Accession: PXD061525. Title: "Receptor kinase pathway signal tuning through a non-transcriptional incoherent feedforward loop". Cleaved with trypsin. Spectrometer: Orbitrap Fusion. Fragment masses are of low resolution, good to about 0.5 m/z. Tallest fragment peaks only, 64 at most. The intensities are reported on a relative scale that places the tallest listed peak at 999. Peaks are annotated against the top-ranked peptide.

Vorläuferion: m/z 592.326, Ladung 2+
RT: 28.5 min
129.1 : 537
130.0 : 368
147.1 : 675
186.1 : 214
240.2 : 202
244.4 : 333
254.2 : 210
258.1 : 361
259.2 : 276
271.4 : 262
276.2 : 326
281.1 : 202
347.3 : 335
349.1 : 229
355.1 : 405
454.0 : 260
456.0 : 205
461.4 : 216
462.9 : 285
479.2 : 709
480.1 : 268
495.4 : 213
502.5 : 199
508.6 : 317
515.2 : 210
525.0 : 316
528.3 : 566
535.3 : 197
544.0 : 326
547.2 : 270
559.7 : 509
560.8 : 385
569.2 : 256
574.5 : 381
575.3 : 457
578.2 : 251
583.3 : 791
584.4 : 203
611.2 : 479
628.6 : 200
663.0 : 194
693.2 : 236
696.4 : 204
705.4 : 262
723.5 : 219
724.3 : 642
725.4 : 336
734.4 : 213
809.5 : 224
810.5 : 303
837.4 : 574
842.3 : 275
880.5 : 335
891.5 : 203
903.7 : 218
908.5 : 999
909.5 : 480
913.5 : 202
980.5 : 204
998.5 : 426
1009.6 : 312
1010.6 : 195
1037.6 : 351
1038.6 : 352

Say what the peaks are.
{"y1 +K": 147.1, "y2 +E": 276.2, "y3 +A": 347.3, "y8": 913.5, "y9^2 +R": 535.3, "b5": 611.2, "b6 +I": 724.3, "b7 +I": 837.4, "b8 +A": 908.5, "b9 +E": 1037.6, "y1-H2O": 129.1, "b2-NH3": 254.2, "b8-NH3": 891.5, "prec-H2O^2": 583.3, "b6 isotope": 725.4, "b8 isotope": 909.5}

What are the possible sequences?
NRPNEIIAEK, 99%

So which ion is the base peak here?
Ion: b8. m/z: 908.5. Corresponds to the first 8 residues (NRPNEIIA), charge 1+.

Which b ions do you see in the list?
b5, b6, b7, b8 and b9.